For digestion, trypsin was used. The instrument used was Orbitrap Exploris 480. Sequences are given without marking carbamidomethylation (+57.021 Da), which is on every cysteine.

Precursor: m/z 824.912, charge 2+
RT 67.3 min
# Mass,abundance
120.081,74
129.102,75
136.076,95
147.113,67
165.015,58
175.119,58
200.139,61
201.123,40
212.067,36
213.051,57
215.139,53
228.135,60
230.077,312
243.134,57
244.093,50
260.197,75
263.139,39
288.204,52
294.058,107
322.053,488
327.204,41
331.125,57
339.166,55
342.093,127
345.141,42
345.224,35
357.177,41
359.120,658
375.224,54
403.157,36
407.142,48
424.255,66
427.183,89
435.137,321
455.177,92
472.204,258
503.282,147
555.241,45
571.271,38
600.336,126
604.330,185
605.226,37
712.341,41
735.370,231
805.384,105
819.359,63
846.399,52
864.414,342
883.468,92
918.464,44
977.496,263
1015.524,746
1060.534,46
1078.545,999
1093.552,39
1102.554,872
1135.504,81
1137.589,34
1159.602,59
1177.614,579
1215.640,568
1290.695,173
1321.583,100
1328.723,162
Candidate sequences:
  DNELVTLEMTGADLK [0.99]
Elemental formula: C69H117N17O27S | Calculated mass: 1647.8026 Da | Intensity explained: 52% | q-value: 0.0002 | Observed mass: 1647.809 Da | Specificity: one end was not made by the enzyme | Order not shown by the fragments: D1-N2, G11-A12
Assigned peaks:
ion	m/z
y(1)-H2O	129.102
y(1)	147.113
int VT	201.123
b(2)-H2O	212.067
b(2)-NH3	213.051
int TL	215.139
b(2)	230.077
int EL	243.134
int NE	244.093
y(2)	260.197
a(3)	331.125
int NEL-H2O	339.166
b(3)-NH3	342.093
int TGAD	345.141
int NEL	357.177
b(3)	359.120
y(3)	375.224
b(4)-NH3	455.177
b(4)	472.204
y(5)	503.282
b(5)	571.271
y(6)	604.330
y(7)	735.370
y(8)-H2O	846.399
y(8)	864.414
y(9)	977.496
y(10)-H2O	1060.534
y(10)	1078.545
y(11)-H2O	1159.602
y(11)	1177.614
y(12)	1290.695